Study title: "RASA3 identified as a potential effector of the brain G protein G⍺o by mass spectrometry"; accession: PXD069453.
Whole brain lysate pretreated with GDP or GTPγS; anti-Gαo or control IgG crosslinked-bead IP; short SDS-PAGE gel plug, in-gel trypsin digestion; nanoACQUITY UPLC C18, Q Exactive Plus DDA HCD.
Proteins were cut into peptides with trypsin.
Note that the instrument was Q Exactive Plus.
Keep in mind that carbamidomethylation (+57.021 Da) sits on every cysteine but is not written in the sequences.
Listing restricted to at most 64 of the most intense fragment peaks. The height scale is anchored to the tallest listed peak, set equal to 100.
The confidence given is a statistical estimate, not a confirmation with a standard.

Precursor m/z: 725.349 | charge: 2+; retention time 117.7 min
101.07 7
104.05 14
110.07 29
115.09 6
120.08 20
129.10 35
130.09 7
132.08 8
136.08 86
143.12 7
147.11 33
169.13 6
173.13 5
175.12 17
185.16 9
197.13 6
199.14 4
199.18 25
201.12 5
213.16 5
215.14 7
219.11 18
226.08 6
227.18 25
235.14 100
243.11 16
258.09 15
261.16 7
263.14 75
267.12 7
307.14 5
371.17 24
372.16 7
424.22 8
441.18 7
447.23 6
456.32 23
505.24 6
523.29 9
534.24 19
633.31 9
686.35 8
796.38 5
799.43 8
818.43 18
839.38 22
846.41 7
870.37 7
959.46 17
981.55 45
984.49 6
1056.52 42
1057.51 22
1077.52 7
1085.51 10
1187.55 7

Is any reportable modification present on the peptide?
No, there is none to report.

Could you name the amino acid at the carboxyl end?
Lysine (K).

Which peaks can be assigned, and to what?
147.11: y(1), 261.16: y(2), 424.22: y(3), 523.29: y(4), 686.35: y(5), 799.43: y(6), 959.46: y(7), 1056.52: y(8), 1187.55: y(9), 263.14: b(2), 129.10: y(1)-H2O, 130.09: y(1)-NH3, 235.14: a(2), 258.09: internal PC, 371.17: internal PCL, 534.24: internal PCLY, 633.31: internal PCLYV, 104.05: Imm-M, 136.08: Imm-Y

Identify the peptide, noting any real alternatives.
1. VYMPCLYVYNK (near certain, 99%)